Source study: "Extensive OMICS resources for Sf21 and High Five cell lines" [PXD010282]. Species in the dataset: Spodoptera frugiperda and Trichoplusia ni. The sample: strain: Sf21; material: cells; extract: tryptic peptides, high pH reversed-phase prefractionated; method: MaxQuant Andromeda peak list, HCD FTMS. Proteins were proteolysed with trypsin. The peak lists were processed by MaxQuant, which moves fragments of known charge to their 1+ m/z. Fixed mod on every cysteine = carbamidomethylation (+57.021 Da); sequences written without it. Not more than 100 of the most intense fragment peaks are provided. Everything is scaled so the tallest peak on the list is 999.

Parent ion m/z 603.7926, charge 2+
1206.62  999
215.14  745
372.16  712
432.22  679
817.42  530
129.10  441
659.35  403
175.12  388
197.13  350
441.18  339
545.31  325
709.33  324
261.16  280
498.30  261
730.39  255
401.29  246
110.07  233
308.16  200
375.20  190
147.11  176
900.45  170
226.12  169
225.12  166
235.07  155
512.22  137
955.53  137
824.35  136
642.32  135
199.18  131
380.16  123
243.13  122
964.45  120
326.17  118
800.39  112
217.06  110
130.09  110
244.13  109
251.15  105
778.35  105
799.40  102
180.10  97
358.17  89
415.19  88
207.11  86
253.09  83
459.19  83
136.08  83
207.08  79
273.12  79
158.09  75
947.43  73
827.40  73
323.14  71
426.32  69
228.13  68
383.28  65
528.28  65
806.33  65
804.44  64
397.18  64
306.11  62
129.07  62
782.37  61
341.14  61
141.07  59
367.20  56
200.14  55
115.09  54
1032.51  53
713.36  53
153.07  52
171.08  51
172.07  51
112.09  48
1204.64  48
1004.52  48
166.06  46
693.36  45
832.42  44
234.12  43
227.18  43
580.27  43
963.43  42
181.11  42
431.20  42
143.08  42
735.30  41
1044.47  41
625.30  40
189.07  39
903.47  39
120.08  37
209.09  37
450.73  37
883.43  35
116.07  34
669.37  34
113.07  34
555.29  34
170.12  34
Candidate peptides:
1. ELM[Oxidation]SANLGNNK (high)
PTMs: oxidation on M3; Monoisotopic mass: 1205.5710 Da; Mass error: -0.3 ppm; Cleavages seen: 9 of 10; Observed mass: 1205.571 Da; Residues the ladder does not order: E1-L2
What each peak is: [(147.11, "y1"), (261.16, "y2"), (375.20, "y3"), (432.22, "y4"), (545.31, "y5"), (659.35, "y6"), (730.39, "y7"), (817.42, "y8"), (964.45, "y9"), (243.13, "b2"), (129.10, "y1-H2O"), (130.09, "y1-NH3"), (244.13, "y2-NH3"), (358.17, "y3-NH3"), (415.19, "y4-NH3"), (528.28, "y5-NH3"), (642.32, "y6-NH3"), (713.36, "y7-NH3"), (799.40, "y8-H2O"), (800.39, "y8-NH3"), (900.45, "y9-CH4SO"), (947.43, "y9-NH3"), (225.12, "b2-H2O"), (326.17, "b3-CH4SO"), (372.16, "b3-H2O"), (459.19, "b4-H2O"), (215.14, "a2"), (172.07, "internal GN"), (200.14, "internal NL-CO"), (207.08, "internal M[Oxidation]S-CO"), (217.06, "internal M[Oxidation]S-H2O"), (228.13, "internal NL"), (235.07, "internal M[Oxidation]S"), (273.12, "internal SAN"), (306.11, "internal M[Oxidation]SA")]